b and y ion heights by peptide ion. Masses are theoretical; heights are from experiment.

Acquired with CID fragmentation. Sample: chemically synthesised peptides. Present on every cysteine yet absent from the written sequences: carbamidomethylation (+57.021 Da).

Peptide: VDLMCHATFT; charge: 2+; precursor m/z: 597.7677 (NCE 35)
215.103 = 3% = b2
267.134 = 16% = y2
328.187 = 7% = b3
368.182 = 32% = y3
414.181 = 5% = b7^2+
434.178 = 1% = y7^2+
439.219 = 3% = y4
459.227 = 8% = b4
464.704 = 7% = b8^2+
490.720 = 12% = y8^2+
538.239 = 100% = b9^2+
548.234 = 8% = y9^2+
576.278 = 19% = y5
619.258 = 1% = b5
736.308 = 11% = y6
756.317 = 8% = b6
827.354 = 65% = b7
867.349 = 8% = y7
928.402 = 25% = b8
980.433 = 5% = y8
1075.470 = 15% = b9
1095.460 = 2% = y9

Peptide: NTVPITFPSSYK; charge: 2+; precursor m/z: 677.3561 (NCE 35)
216.098 = 6% = b2
310.176 = 1% = y2
315.166 = 14% = b3
397.208 = 1% = y3
412.219 = 1% = b4
484.240 = 1% = y4
520.277 = 8% = y9^2+
525.303 = 1% = b5
569.811 = 8% = y10^2+
581.293 = 4% = y5
620.335 = 1% = y11^2+
626.351 = 2% = b6
728.361 = 3% = y6
773.419 = 2% = b7
829.409 = 2% = y7
870.472 = 1% = b8
942.493 = 1% = y8
957.504 = 1% = b9
1039.546 = 100% = y9
1044.536 = 1% = b10
1138.614 = 4% = y10
1207.599 = 1% = b11

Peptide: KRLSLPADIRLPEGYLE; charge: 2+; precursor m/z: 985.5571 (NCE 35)
285.203 = 1% = b2
398.287 = 1% = b3
424.208 = 1% = y3
441.264 = 1% = b8^2+
481.229 = 1% = y4
485.319 = 1% = b4
545.301 = 1% = y9^2+
575.856 = 2% = b10^2+
598.404 = 3% = b5
610.272 = 2% = y5
632.398 = 1% = b11^2+
638.333 = 1% = y11^2+
695.456 = 1% = b6
707.325 = 5% = y6
743.401 = 1% = y13^2+
745.446 = 15% = b13^2+
766.493 = 2% = b7
820.409 = 6% = y7
843.459 = 2% = y15^2+
855.489 = 5% = b15^2+
881.520 = 94% = b8
912.031 = 15% = b16^2+
921.510 = 14% = y16^2+
976.510 = 9% = y8
994.604 = 1% = b9
1089.594 = 100% = y9
1150.705 = 1% = b10
1204.621 = 2% = y10
1263.790 = 1% = b11
1275.658 = 1% = y11
1360.842 = 1% = b12
1372.711 = 6% = y12
1485.795 = 1% = y13
1489.885 = 1% = b13
1546.906 = 1% = b14
1572.827 = 2% = y14
1685.911 = 3% = y15
1709.970 = 1% = b15
1842.012 = 1% = y16

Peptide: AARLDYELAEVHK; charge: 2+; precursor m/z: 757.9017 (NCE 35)
284.172 = 14% = y2
299.183 = 3% = b3
383.240 = 14% = y3
410.203 = 3% = b7^2+
412.267 = 4% = b4
413.227 = 4% = y7^2+
466.745 = 2% = b8^2+
502.264 = 6% = b9^2+
512.283 = 18% = y4
527.294 = 38% = b5
552.272 = 9% = y9^2+
566.785 = 11% = b10^2+
583.320 = 12% = y5
616.320 = 5% = b11^2+
684.849 = 38% = b12^2+
690.357 = 7% = b6
696.404 = 25% = y6
722.383 = 35% = y12^2+
819.400 = 18% = b7
825.446 = 2% = y7
932.484 = 11% = b8
988.510 = 22% = y8
1003.521 = 17% = b9
1103.537 = 3% = y9
1132.563 = 62% = b10
1216.621 = 7% = y10
1231.632 = 100% = b11
1368.691 = 10% = b12

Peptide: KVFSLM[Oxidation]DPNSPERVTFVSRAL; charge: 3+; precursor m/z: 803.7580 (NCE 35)
228.171 = 2% = b2
231.639 = 1% = b4^2+
288.181 = 1% = b5^2+
359.240 = 1% = y3
375.239 = 9% = b3
397.232 = 1% = y7^2+
419.212 = 1% = b7^2+
446.272 = 5% = y4
462.271 = 2% = b4
524.760 = 10% = b9^2+
524.817 = 10% = y9^2+
545.341 = 19% = y5
568.276 = 1% = b10^2+
575.355 = 8% = b5
589.338 = 3% = y10^2+
637.864 = 6% = y11^2+
681.324 = 10% = b12^2+
681.380 = 10% = y12^2+
692.409 = 5% = y6
722.391 = 9% = b6
738.402 = 24% = y13^2+
759.375 = 6% = b13^2+
793.457 = 6% = y7
837.417 = 54% = b7
844.442 = 20% = y15^2+
859.433 = 3% = b15^2+
892.525 = 3% = y8
917.959 = 36% = y16^2+
934.470 = 1% = b8
974.501 = 17% = y17^2+
982.501 = 2% = b17^2+
1018.018 = 47% = y18^2+
1048.513 = 4% = b9
1048.626 = 4% = y9
1091.552 = 100% = y19^2+
1135.545 = 3% = b10
1139.586 = 3% = b20^2+
1141.086 = 46% = y20^2+
1177.669 = 1% = y10
1232.598 = 1% = b11
1274.722 = 1% = y11
1361.641 = 1% = b12
1361.754 = 1% = y12
1475.797 = 1% = y13
1572.849 = 1% = y14

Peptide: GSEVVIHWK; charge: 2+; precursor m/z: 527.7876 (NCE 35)
361.695 = 1% = b7^2+
454.735 = 12% = b8^2+
470.251 = 42% = y3
472.240 = 17% = b5
583.335 = 78% = y4
585.324 = 9% = b6
682.404 = 100% = y5
722.383 = 46% = b7
781.472 = 50% = y6
908.462 = 13% = b8
910.515 = 10% = y7
997.547 = 1% = y8

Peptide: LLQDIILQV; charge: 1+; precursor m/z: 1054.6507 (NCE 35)
355.234 = 3% = b3
359.229 = 1% = y3
470.261 = 8% = b4
472.313 = 2% = y4
583.345 = 33% = b5
585.397 = 2% = y5
696.429 = 81% = b6
700.424 = 1% = y6
809.513 = 100% = b7
828.483 = 4% = y7
937.572 = 99% = b8

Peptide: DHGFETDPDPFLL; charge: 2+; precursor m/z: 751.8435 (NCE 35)
245.186 = 6% = y2
253.093 = 1% = b2
310.115 = 2% = b3
344.140 = 1% = b6^2+
392.254 = 7% = y3
450.180 = 1% = b8^2+
457.183 = 2% = b4
489.307 = 11% = y4
586.226 = 5% = b5
604.334 = 8% = y5
629.754 = 52% = b11^2+
686.296 = 100% = b12^2+
701.387 = 14% = y6
802.300 = 16% = b7
816.414 = 5% = y7
899.353 = 2% = b8
917.461 = 3% = y8
1014.380 = 18% = b9
1046.504 = 1% = y9
1111.433 = 1% = b10
1193.573 = 1% = y10
1250.594 = 1% = y11
1258.501 = 17% = b11
1371.585 = 1% = b12
1387.653 = 1% = y12

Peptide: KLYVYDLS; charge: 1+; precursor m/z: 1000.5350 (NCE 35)
334.161 = 1% = y3
405.250 = 3% = b3
497.224 = 1% = y4
504.318 = 13% = b4
596.293 = 1% = y5
667.381 = 21% = b5
759.356 = 2% = y6
782.408 = 47% = b6
872.440 = 1% = y7
895.492 = 100% = b7

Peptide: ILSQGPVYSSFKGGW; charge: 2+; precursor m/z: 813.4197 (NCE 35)
227.175 = 1% = b2
262.119 = 1% = y2
314.207 = 3% = b3
319.140 = 4% = y3
442.266 = 8% = b4
447.235 = 12% = y4
466.219 = 5% = y8^2+
499.287 = 6% = b5
564.280 = 7% = y10^2+
592.790 = 6% = y11^2+
594.303 = 10% = y5
596.340 = 3% = b6
654.353 = 3% = b12^2+
656.820 = 20% = y12^2+
681.336 = 22% = y6
682.864 = 15% = b13^2+
695.409 = 15% = b7
700.336 = 100% = y13^2+
711.375 = 16% = b14^2+
756.878 = 32% = y14^2+
768.367 = 55% = y7
858.472 = 13% = b8
931.431 = 47% = y8
945.504 = 6% = b9
1030.499 = 3% = y9
1032.536 = 3% = b10
1127.552 = 45% = y10
1179.604 = 9% = b11
1184.573 = 74% = y11
1307.699 = 10% = b12
1312.632 = 4% = y12
1364.721 = 3% = b13
1399.664 = 12% = y13
1421.742 = 3% = b14
1512.748 = 1% = y14

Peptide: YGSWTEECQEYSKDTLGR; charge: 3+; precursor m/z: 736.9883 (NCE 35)
221.092 = 2% = b2
223.640 = 1% = y4^2+
232.140 = 1% = y2
281.153 = 1% = y5^2+
308.124 = 4% = b3
345.201 = 1% = y6^2+
345.224 = 1% = y3
388.717 = 4% = y7^2+
446.272 = 5% = y4
470.248 = 4% = y8^2+
494.203 = 2% = b4
534.770 = 3% = y9^2+
561.299 = 7% = y5
595.251 = 4% = b5
598.799 = 4% = y10^2+
678.814 = 14% = y11^2+
689.394 = 4% = y6
724.294 = 7% = b6
743.336 = 3% = y12^2+
776.426 = 5% = y7
807.857 = 45% = y13^2+
824.833 = 1% = b13^2+
853.336 = 2% = b7
858.381 = 100% = y14^2+
882.346 = 3% = b14^2+
932.870 = 17% = b15^2+
939.489 = 3% = y8
951.420 = 44% = y15^2+
989.412 = 1% = b16^2+
994.936 = 36% = y16^2+
1013.367 = 2% = b8
1017.923 = 2% = b17^2+
1023.447 = 31% = y17^2+
1068.532 = 1% = y9
1141.426 = 1% = b9
1196.591 = 1% = y10
1270.468 = 2% = b10
1356.621 = 1% = y11
1433.531 = 1% = b11
1485.664 = 1% = y12
1520.563 = 1% = b12
1614.706 = 1% = y13

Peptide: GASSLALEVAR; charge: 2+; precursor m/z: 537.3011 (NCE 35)
175.119 = 9% = y1
216.098 = 2% = b3
246.156 = 21% = y2
294.179 = 1% = y5^2+
303.130 = 2% = b4
345.224 = 26% = y3
386.240 = 1% = y7^2+
416.214 = 37% = b5
429.756 = 1% = y8^2+
473.272 = 15% = y9^2+
474.267 = 53% = y4
487.251 = 25% = b6
508.790 = 1% = y10^2+
587.351 = 56% = y5
600.335 = 29% = b7
658.388 = 100% = y6
729.378 = 17% = b8
771.472 = 14% = y7
828.446 = 20% = b9
858.504 = 7% = y8
899.483 = 18% = b10
945.536 = 5% = y9

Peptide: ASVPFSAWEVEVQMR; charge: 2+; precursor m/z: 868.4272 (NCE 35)
258.145 = 1% = b3
306.159 = 2% = y2
355.198 = 1% = b4
434.218 = 4% = y3
502.266 = 2% = b5
533.286 = 9% = y4
574.282 = 1% = y9^2+
589.298 = 2% = b6
660.335 = 2% = b7
662.329 = 11% = y5
691.332 = 3% = y11^2+
739.858 = 100% = y12^2+
761.397 = 9% = y6
789.393 = 10% = y13^2+
846.414 = 11% = b8
890.440 = 8% = y7
975.457 = 2% = b9
1074.526 = 2% = b10
1076.519 = 14% = y8
1147.556 = 6% = y9
1203.568 = 2% = b11
1234.589 = 6% = y10
1302.636 = 2% = b12
1381.657 = 2% = y11
1430.695 = 1% = b13
1478.710 = 8% = y12
1561.736 = 1% = b14

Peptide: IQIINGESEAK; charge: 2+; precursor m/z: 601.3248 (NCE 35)
218.150 = 2% = y2
242.150 = 40% = b2
347.193 = 1% = y3
355.234 = 23% = b3
367.669 = 1% = y7^2+
424.211 = 1% = y8^2+
434.225 = 6% = y4
468.318 = 7% = b4
480.753 = 2% = y9^2+
544.783 = 10% = y10^2+
563.267 = 2% = y5
582.361 = 5% = b5
620.289 = 12% = y6
639.382 = 1% = b6
734.332 = 32% = y7
768.425 = 2% = b7
847.416 = 52% = y8
855.457 = 1% = b8
960.500 = 100% = y9
984.500 = 3% = b9
1055.537 = 2% = b10
1088.558 = 1% = y10